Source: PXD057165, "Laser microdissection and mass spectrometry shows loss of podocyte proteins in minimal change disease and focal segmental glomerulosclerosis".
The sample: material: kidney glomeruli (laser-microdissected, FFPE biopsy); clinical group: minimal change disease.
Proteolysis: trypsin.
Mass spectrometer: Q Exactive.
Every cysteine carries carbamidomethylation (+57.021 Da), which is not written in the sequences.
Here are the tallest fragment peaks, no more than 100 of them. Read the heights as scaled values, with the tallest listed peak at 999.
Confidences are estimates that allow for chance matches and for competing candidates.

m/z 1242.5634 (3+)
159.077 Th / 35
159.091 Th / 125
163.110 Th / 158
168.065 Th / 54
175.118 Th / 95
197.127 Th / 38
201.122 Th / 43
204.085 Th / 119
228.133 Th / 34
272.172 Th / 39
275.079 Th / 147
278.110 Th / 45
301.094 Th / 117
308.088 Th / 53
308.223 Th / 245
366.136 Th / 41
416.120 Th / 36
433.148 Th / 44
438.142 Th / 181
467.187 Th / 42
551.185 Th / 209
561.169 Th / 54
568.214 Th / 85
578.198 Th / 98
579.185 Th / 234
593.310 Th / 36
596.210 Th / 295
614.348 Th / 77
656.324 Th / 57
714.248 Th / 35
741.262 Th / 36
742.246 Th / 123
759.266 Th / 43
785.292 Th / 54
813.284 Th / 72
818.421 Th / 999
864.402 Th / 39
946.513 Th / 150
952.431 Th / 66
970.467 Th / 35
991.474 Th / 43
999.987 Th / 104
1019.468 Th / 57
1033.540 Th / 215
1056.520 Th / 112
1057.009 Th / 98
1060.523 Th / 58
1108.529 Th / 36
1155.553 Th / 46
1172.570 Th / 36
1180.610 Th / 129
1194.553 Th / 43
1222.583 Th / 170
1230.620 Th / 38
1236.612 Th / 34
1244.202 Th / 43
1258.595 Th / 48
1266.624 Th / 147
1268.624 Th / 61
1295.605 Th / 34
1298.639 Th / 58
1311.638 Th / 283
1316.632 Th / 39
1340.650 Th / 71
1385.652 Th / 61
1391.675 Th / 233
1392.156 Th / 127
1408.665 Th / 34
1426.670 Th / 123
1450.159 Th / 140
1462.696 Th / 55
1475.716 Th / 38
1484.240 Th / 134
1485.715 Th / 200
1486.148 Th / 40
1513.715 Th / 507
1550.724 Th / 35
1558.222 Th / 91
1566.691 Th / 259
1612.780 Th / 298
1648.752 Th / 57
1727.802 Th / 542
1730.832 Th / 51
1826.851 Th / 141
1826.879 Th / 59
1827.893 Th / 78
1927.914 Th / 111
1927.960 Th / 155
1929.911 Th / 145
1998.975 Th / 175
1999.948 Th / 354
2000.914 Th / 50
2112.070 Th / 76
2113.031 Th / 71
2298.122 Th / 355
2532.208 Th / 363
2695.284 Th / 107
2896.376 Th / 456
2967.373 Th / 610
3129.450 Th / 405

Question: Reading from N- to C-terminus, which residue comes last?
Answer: That is lysine (K).

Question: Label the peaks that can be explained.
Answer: 159.077 (b2) | 159.091 (imm(W)) | 201.122 (int(TV)) | 275.079 (int(CN)) | 278.110 (int(NY)) | 301.094 (b3-H2O) | 416.120 (b4-NH3) | 433.148 (b4) | 438.142 (int(CNY)) | 568.214 (a5) | 578.198 (b5-H2O) | 579.185 (b5-NH3) | 596.210 (b5) | 656.324 (y11++) | 741.262 (b6-H2O) | 742.246 (b6-NH3) | 759.266 (b6) | 813.284 (b7-NH3) | 818.421 (y7) | 864.402 (y15++) | 946.513 (y8) | 991.474 (y18-NH3++) | 999.987 (y18++) | 1033.540 (y9) | 1056.520 (y19++) | 1180.610 (y10) | 1266.624 (y22++) | 1311.638 (y11) | 1391.675 (y24++) | 1408.665 (y12-H2O) | 1426.670 (y12) | 1475.716 (y26-NH3++) | 1513.715 (y13) | 1566.691 (b27-NH3++) | 1612.780 (y14) | 1727.802 (y15) | 1826.879 (y16) | 1827.893 (y16 13C) | 1927.914 (y17) | 1998.975 (y18) | 2112.070 (y19) | 2298.122 (y20) | 2532.208 (y22) | 2695.284 (y23) | 2896.376 (y25) | 2967.373 (y26)

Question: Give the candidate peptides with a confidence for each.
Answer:
1. GTCNYYANSYSFWLATVDVSDMFSKP[Oxidation]QSETLK - 99%